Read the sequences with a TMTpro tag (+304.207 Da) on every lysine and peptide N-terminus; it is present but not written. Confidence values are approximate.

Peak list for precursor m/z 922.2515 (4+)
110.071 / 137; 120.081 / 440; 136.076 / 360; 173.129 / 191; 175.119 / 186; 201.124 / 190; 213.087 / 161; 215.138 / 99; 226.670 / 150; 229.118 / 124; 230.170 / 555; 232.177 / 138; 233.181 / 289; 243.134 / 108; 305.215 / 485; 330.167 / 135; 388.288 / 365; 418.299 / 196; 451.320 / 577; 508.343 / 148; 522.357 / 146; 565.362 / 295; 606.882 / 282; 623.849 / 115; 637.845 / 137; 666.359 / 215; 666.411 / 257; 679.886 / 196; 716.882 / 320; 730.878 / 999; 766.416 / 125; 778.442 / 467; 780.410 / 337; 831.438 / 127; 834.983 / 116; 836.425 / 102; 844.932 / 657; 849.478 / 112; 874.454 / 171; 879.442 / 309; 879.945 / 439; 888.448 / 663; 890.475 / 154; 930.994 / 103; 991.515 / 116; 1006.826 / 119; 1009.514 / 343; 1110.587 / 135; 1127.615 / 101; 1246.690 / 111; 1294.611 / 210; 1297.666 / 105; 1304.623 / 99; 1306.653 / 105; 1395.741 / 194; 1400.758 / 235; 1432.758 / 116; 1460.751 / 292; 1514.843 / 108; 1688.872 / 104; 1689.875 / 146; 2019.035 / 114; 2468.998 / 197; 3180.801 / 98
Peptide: IREYFGGFGEVESIELPMDNKTNK
Estimated confidence: 99%
Modified residues: only the fixed ones
Chemical formula: C147[13C]21H264N34[15N]6O49S
Monoisotopic mass: 3684.9643 Da
Precursor error: +3.4 ppm
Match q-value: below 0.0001
From protein: Heterogeneous nuclear ribonucleoprotein D0 (HNRNPD, Q14103)
Position in protein: 198-221
Organism: Homo sapiens
Precursor neutral mass: 3684.977 Da
Order taken from the database: R2-G7, I14-E15, P17-D19, N20-K21
Identified fragments: 451.320 y1, 565.362 y2, 666.411 y3, 606.882 y5++, 778.442 y8++, 834.983 y9++, 418.299 b1, 1127.615 b7, 637.845 b8++, 666.359 b9++, 1460.751 b10, 730.878 b10++, 780.410 b11++, 1688.872 b12, 844.932 b12++, 888.448 b13++, 1009.514 b15++, 849.478 b4-NH3, 1110.587 b7-NH3, 836.425 b12-NH3++, 879.442 b13-H2O++, 879.945 b13-NH3++, 1432.758 a10, 173.129 SI-CO internal, 201.124 SI internal, 215.138 IE-CO internal, 229.118 EV internal, 243.134 IE internal, 330.167 ESI internal, 890.475 PMDNK internal, 991.515 PMDNKT internal, 120.081 Imm-F, 136.076 Imm-Y, 305.215 tag ion, 1689.875 b12 13C

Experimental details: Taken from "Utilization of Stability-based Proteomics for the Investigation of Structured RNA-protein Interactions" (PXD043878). The material is from Homo sapiens. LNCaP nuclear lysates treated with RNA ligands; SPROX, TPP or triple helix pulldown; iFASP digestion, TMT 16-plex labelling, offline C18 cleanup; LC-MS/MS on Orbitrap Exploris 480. Experimental condition: strain: LNCaP; material: nuclear lysate. The digesting enzyme was trypsin. The measurements used Orbitrap Exploris 480 as the mass spectrometer and HCD for fragmentation.